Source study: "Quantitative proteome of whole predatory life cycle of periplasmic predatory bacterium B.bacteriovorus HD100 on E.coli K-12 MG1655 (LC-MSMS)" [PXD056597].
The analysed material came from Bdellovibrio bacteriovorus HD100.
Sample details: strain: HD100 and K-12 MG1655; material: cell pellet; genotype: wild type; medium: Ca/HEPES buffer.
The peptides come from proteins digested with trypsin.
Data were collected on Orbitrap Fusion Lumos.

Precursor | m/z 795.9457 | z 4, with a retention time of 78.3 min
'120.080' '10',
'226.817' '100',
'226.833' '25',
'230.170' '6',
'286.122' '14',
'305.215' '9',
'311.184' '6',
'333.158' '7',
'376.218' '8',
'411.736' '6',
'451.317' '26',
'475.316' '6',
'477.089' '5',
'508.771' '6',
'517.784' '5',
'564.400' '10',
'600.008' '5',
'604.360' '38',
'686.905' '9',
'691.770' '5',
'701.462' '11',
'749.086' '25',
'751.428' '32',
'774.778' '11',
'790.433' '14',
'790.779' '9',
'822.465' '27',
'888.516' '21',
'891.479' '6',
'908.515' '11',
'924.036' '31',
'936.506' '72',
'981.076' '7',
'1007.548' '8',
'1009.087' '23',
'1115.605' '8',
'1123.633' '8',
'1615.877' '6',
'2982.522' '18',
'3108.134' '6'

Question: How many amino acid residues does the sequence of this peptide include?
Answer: 22 residues.

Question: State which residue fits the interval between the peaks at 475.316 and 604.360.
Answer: Spacing 129.044 -> glutamate (E), residue mass 129.043.

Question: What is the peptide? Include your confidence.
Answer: [+304.2071]-GLEFANPMGIAGGVDK[+304.2071]NAEHLK[+304.2071] - 0.99

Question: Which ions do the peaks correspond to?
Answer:
936.506: b6
604.360: b3
751.428: b4
924.036: y12++
822.465: b5
451.317: y1
749.086: y16+++
1009.087: y14++
888.516: y11++
286.122: internal PMG
701.462: y3
908.515: a6
564.400: y2
120.080: immonium F
305.215: tag ion
475.316: b2

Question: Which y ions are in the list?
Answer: y1, y2, y3, y11, y12, y14 and y16.

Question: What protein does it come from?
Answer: Dihydroorotate dehydrogenase (quinone) (pyrD, Q6MPX3), residues 41 to 62.